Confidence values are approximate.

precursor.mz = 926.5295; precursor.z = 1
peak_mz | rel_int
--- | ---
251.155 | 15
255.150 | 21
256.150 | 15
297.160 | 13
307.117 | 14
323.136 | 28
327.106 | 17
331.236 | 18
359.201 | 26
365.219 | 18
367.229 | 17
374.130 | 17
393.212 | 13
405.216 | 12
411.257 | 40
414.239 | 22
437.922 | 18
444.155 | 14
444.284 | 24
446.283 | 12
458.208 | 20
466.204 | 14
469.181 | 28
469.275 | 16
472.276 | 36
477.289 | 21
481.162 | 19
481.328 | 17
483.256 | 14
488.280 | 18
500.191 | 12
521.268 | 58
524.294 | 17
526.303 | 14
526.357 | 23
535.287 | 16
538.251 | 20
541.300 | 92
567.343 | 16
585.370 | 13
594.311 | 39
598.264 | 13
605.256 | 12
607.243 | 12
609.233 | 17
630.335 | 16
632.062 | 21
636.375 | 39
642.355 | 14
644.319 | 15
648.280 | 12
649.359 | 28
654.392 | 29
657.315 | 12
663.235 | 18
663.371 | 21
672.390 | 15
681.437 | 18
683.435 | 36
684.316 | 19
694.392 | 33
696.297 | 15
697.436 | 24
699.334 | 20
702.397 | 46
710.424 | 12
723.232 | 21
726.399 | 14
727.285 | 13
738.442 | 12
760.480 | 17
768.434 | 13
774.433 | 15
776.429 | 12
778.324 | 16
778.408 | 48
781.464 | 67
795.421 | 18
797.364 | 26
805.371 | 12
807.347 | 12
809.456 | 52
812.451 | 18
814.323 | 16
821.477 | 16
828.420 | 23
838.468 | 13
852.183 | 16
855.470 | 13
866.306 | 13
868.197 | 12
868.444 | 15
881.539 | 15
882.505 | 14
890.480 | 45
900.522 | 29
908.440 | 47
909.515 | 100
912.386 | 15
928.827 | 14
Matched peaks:
y2+ +HV	255.15
y6+	681.44
y7+ +S	768.43
y8+ +S	855.47
b4+	359.20
b5+ +L	472.28
b7+ +SL	672.39
b8+ +H	809.46
b6-H2O+	541.30
b7-H2O+	654.39
a5+	444.28
a8+	781.46
prec-NH3+	909.52
Peptide call: ASSLLSLHV, fair, 70% / ATVLSISHV, speculative, 30%
More than one sequence is compatible with the scan.
Observed mass: 925.522 Da

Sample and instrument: The sample material stems from Homo sapiens. Sample conditions: material: pancreatic islets; clinical group: non-diabetic donor; treatment: none (untreated); extract: HLA class I-bound peptides (W6/32 immunoprecipitation). Measurement was carried out with no protease digestion. MS instrument: timsTOF SCP.